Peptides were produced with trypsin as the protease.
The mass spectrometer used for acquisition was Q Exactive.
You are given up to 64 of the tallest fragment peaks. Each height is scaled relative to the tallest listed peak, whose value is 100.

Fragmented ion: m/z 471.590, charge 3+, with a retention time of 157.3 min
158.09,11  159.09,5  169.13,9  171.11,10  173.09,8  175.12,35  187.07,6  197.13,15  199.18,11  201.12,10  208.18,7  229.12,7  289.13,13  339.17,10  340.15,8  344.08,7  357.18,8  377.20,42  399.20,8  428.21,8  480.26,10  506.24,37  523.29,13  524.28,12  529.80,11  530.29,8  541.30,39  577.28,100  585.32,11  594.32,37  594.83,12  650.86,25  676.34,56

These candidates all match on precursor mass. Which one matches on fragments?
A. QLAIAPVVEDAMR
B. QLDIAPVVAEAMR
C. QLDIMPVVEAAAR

The peptide is QLDIAPVVAEAMR (B).

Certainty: 99%
Peaks accounted for:
y(1)-NH3 158.09
internal-PV-CO 169.13
internal-VA 171.11
y(1) 175.12
internal-PV 197.13
internal-LD-CO 201.12
internal-LD 229.12
y(2)-NH3 289.13
b(3)-H2O 339.17
b(3)-NH3 340.15
b(3) 357.18
y(3) 377.20
y(4) 506.24
b(5)-H2O 523.29
b(5) 541.30
y(5) 577.28
y(6) 676.34